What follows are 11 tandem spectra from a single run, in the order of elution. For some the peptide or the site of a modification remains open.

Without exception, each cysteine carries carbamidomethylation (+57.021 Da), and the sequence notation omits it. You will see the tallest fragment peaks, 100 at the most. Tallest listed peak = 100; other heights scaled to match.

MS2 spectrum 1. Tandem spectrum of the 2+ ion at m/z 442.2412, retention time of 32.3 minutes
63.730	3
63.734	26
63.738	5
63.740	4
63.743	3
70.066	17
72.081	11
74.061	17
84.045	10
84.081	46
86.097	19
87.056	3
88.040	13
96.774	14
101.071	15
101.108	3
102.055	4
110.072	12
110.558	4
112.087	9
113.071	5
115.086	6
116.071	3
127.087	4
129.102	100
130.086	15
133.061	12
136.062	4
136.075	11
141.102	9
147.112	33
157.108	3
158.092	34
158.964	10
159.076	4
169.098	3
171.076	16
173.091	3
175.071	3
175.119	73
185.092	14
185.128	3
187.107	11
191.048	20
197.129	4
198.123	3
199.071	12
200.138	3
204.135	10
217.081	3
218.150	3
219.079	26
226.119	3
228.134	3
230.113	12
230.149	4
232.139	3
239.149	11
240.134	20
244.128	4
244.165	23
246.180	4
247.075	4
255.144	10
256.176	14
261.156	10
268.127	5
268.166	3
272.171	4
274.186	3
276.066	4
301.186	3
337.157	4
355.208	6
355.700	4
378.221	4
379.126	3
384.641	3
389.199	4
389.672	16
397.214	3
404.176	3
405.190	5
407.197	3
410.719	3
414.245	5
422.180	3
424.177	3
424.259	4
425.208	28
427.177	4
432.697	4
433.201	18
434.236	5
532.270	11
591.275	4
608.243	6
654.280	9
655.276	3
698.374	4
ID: unassigned

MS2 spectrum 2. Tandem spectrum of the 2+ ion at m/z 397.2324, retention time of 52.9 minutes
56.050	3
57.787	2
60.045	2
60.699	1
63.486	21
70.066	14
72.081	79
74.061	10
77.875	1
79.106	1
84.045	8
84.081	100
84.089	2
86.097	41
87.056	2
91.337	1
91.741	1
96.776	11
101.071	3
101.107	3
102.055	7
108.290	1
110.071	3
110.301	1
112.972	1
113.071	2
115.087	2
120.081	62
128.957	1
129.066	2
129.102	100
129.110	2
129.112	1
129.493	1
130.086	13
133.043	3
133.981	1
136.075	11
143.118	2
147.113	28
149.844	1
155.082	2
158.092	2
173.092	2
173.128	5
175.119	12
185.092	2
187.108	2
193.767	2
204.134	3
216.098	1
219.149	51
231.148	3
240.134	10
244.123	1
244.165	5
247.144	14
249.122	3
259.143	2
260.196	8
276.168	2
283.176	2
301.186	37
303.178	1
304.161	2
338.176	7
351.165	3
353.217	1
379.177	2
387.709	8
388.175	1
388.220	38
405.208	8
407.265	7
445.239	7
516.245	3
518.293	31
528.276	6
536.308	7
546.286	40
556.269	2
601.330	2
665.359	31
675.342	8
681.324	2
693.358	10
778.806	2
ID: no confident match

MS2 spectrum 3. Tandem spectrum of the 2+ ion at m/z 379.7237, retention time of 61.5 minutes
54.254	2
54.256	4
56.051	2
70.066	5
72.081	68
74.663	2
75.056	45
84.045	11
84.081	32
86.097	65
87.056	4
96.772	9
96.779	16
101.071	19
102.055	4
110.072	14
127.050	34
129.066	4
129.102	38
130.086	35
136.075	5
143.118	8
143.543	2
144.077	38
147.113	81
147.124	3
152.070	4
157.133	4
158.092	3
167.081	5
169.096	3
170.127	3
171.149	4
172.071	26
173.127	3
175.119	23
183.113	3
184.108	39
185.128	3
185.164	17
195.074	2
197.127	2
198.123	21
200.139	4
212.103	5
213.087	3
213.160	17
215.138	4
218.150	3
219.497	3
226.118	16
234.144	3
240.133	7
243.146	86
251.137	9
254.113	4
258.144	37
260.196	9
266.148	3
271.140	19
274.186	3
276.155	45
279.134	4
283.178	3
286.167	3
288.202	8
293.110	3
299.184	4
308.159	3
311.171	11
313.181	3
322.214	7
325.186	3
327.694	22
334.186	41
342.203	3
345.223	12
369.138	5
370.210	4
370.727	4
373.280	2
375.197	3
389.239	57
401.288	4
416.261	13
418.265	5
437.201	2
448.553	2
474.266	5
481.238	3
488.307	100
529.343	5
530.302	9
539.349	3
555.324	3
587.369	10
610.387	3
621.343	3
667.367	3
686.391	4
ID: no peptide assigned

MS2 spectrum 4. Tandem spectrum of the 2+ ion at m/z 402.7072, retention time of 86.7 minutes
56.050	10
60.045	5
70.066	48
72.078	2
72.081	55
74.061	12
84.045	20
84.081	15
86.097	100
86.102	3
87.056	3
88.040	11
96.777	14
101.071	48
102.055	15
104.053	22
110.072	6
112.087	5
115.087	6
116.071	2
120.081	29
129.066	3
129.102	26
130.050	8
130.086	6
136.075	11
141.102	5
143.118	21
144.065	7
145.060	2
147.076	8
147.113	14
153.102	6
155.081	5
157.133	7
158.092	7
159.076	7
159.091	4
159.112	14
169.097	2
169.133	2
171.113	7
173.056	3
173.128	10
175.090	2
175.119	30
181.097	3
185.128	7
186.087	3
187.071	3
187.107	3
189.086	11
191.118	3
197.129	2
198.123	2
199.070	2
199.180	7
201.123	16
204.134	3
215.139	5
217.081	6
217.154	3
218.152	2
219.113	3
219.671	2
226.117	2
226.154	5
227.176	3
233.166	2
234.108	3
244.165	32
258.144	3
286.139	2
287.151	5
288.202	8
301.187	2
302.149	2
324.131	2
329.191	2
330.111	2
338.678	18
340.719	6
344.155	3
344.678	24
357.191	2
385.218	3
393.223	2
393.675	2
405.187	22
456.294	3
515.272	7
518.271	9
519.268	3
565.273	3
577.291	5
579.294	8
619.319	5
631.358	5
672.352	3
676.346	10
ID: unassigned

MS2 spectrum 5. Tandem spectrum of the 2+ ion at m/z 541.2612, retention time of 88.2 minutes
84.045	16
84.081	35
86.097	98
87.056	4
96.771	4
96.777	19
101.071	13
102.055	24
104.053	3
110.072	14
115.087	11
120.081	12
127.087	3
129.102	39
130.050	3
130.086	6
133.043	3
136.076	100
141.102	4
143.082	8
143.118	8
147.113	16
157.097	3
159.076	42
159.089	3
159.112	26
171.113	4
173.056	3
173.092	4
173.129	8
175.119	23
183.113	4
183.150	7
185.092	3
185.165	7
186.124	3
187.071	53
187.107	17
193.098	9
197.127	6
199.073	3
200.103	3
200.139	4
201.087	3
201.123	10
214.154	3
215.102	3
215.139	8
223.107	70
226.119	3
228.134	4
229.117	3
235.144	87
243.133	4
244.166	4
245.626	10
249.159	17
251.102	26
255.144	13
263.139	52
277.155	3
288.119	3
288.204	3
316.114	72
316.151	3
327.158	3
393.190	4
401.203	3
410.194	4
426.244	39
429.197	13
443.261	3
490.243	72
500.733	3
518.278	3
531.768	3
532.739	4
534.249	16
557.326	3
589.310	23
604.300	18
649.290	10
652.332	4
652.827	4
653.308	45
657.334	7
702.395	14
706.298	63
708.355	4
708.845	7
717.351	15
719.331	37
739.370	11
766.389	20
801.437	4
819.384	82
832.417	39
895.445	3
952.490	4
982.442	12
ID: no confident match

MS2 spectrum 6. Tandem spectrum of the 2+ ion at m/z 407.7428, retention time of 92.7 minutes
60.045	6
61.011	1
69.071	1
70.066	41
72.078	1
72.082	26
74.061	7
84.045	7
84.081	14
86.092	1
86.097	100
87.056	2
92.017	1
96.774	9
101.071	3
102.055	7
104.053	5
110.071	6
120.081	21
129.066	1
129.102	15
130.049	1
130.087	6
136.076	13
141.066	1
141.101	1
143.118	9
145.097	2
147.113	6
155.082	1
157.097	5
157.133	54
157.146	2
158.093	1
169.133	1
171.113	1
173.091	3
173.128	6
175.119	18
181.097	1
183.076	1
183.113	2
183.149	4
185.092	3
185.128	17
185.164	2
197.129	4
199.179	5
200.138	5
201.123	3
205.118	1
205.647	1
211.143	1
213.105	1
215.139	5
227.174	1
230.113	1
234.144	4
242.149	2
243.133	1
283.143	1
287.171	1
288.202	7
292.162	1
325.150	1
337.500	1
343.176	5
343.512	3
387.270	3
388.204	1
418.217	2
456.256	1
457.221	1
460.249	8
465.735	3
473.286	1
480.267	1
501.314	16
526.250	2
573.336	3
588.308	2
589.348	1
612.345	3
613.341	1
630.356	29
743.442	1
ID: ALENVIR
Assignment confidence: 0.95
Modified residues: none | Backbone bonds with an ion: 6 of 6 | Order taken from the database: none
Peak annotations: 72.082 Imm-V; 84.045 Imm-E-H2O; 86.097 Imm-L/I; 87.056 Imm-N; 102.055 Imm-E; 157.133 a2; 158.093 y1-NH3; 175.119 y1; 185.128 b2; 215.139 internal LE-CO; 243.133 internal LE; 288.202 y2; 387.270 y3; 501.314 y4; 612.345 y5-H2O; 630.356 y5; 743.442 y6

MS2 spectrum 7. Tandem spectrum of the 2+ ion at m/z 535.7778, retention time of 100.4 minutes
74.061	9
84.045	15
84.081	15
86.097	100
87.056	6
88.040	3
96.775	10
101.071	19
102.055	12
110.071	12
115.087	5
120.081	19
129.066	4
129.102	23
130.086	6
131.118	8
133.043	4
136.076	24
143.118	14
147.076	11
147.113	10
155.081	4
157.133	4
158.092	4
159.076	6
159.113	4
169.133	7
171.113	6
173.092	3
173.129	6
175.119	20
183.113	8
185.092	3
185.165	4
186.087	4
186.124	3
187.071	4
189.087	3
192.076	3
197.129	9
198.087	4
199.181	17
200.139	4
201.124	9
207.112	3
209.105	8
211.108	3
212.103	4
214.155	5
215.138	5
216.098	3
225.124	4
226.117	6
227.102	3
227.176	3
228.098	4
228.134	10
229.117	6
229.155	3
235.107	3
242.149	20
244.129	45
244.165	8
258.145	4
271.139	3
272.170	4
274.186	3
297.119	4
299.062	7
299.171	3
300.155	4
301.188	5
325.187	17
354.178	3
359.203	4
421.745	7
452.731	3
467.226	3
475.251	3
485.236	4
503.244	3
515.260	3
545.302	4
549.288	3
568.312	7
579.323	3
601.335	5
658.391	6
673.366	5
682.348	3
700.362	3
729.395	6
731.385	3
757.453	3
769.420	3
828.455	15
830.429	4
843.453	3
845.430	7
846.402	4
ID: unknown

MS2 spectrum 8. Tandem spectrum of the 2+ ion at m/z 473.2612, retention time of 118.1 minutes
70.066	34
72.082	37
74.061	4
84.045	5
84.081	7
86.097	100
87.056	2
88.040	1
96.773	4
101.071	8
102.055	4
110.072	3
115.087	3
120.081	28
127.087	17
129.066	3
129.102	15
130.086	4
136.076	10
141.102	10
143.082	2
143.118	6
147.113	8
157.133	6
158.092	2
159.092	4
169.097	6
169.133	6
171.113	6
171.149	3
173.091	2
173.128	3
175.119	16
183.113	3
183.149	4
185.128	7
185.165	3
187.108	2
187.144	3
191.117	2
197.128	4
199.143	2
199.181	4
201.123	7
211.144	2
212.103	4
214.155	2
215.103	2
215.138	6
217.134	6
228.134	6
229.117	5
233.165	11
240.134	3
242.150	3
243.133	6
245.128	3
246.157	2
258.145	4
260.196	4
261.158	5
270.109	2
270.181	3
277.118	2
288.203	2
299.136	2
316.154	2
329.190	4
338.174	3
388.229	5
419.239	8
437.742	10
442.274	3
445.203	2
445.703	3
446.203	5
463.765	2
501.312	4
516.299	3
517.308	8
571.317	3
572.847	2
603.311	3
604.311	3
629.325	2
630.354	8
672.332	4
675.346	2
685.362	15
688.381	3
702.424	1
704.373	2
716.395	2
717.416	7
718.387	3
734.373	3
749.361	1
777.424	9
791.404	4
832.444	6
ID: LFNELGPR
Assignment confidence: 0.80
Peak annotations: 70.066 Imm-P; 84.045 Imm-E-H2O; 86.097 Imm-L/I; 87.056 Imm-N; 102.055 Imm-E; 120.081 Imm-F; 158.092 y1-NH3; 175.119 y1; 233.165 a2; 261.158 b2; 329.190 y3; 442.274 y4; 571.317 y5; 685.362 y6; 832.444 y7

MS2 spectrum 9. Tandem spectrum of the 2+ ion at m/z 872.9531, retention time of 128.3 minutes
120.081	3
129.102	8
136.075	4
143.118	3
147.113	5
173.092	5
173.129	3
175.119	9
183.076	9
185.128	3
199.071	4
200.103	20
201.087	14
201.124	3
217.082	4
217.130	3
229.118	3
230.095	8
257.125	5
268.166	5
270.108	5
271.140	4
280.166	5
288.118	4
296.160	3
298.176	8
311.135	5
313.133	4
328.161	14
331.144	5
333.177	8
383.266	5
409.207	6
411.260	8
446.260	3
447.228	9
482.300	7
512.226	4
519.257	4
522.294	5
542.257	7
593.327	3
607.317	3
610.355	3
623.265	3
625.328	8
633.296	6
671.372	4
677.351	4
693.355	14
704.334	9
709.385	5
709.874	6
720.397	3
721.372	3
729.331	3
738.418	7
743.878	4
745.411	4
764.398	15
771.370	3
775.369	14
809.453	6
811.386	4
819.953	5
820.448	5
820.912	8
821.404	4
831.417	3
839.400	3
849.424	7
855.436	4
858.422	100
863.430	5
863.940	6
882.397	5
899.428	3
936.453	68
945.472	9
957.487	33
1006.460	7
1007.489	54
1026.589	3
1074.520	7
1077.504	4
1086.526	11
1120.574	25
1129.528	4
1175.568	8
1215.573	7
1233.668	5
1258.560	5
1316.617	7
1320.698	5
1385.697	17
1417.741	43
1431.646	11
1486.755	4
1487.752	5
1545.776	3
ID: unknown

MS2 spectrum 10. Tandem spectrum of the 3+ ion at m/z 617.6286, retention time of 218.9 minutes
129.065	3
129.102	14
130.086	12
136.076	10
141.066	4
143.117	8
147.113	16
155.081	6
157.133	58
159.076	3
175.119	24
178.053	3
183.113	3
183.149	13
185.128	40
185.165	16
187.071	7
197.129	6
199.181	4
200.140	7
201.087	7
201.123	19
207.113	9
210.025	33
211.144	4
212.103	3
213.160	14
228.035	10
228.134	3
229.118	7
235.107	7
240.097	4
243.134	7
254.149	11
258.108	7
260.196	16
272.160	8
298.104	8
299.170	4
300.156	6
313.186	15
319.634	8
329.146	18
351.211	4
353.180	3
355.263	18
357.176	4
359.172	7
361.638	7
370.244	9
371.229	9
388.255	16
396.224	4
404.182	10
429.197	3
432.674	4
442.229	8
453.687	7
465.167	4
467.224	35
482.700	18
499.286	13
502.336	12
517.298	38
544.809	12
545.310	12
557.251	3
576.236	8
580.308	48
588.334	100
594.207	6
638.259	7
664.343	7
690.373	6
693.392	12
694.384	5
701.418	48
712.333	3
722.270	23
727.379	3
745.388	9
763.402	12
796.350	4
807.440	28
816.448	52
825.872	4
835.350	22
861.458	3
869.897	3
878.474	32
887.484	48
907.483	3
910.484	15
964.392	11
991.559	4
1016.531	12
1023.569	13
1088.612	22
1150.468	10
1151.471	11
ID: unidentified

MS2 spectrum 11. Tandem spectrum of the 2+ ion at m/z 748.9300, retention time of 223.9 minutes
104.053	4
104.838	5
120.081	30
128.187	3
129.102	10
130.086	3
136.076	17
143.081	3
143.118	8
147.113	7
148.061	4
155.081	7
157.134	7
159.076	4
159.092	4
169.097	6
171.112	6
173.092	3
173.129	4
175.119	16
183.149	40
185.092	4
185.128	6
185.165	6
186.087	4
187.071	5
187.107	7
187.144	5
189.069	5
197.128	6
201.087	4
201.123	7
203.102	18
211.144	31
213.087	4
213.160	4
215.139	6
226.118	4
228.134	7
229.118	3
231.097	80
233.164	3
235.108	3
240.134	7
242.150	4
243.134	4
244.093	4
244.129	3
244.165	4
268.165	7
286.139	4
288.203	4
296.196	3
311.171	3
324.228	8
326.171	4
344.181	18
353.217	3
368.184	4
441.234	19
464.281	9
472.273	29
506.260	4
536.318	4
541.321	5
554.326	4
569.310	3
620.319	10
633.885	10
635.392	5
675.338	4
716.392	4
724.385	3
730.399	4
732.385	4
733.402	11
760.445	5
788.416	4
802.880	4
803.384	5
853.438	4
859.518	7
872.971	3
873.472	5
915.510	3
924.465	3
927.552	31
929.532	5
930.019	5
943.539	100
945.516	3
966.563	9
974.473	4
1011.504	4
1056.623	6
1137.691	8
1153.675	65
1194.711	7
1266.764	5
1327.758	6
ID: TELPIPLLSLGGMR
Assignment confidence: 0.95
Modified residues: none | Backbone bonds with an ion: 7 of 13 | Order taken from the database: T1-E2, P6-L7, S9-M13
Peak annotations: 104.053 Imm-M; 143.118 internal LG-CO; 171.112 internal LG; 173.129 internal LS-CO; 175.119 y1; 183.149 internal LP-CO; 189.069 internal GM; 201.123 internal LS; 203.102 a2; 211.144 internal LP; 213.087 b2-H2O; 215.139 internal EL-CO; 228.134 internal LGG; 231.097 b2; 243.134 internal EL; 324.228 internal LPI; 326.171 b3-H2O; 344.181 b3; 441.234 b4; 472.273 y9++; 620.319 y6; 633.885 y12++; 733.402 y7; 943.539 y9; 1056.623 y10; 1153.675 y11; 1266.764 y12

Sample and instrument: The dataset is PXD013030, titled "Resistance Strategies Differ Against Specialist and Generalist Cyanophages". Digestion: trypsin. Acquired on Q Exactive with HCD.